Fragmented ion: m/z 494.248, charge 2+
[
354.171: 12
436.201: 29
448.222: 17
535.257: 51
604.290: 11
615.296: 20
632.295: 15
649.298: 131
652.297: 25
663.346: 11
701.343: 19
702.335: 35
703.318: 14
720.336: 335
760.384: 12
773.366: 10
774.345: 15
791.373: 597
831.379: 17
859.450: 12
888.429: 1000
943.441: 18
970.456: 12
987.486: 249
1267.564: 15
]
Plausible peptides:
- VPAANSSWR, 0.99
Modifications: none; Elemental formula: C43H66N14O13; Calculated monoisotopic mass: 986.4934 Da; Backbone bonds with an ion: 6 of 8; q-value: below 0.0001; Source protein: Acetyltransferase component of pyruvate dehydrogenase complex (PDIGIT_LOCUS283, A0A9W4U2Q0); Species: Periconia digitata; Precursor neutral mass: 986.481 Da
Fragment assignments:
354.17	int PAAN
436.20	y8-17^2
448.22	y3
535.26	y4
649.30	y5
720.34	y6
773.37	y7-18
774.35	y7-17
791.37	y7
888.43	y8
987.49	p

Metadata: The analysed material came from Periconia digitata. The sample: strain: Y3 (CNCM I-4278); material: mycelium. Digested with trypsin. Source instrument: timsTOF Pro.